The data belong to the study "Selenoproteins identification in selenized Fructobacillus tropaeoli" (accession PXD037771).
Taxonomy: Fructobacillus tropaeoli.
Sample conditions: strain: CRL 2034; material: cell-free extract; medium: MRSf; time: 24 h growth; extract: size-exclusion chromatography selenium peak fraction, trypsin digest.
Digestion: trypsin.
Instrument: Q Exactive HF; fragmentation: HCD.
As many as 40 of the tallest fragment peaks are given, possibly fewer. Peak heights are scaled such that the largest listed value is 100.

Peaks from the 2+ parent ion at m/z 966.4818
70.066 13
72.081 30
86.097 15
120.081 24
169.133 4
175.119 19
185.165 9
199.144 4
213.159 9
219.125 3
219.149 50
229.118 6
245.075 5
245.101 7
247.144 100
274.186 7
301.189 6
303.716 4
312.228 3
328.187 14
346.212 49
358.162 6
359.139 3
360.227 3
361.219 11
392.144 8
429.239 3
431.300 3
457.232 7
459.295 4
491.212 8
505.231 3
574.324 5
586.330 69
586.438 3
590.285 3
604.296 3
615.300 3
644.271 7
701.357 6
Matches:
1. FVVLDEPM[+15.9949]NGLDPQSVR: 99%
PTMs: oxidation on M8
Monoisotopic mass: 1930.9459 Da
Intensity explained: 90%
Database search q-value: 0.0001
Source protein: ABC transporter ATP-binding protein (FTRO_0070210, A0A3F3HC81)
Organism: Fructobacillus tropaeoli
Measured neutral mass: 1930.949 Da
Assigned peaks: 70.066 is immonium P, 72.081 is immonium V, 86.097 is immonium L/I, 120.081 is immonium F, 175.119 is y1, 185.165 is internal-VL-CO, 199.144 is internal-VV, 213.159 is internal-VL, 219.149 is a2, 229.118 is internal-LD, 245.075 is internal-DE, 247.144 is b2, 274.186 is y2, 312.228 is internal-VVL, 328.187 is internal-VLD, 346.212 is b3, 358.162 is internal-LDE, 359.139 is internal-PM[+15.9949]N, 361.219 is y3, 431.300 is a4, 457.232 is internal-VLDE, 459.295 is b4, 574.324 is b5, 586.330 is y5, 615.300 is y11^2+, 644.271 is internal-PM[+15.9949]NGLD, 701.357 is y6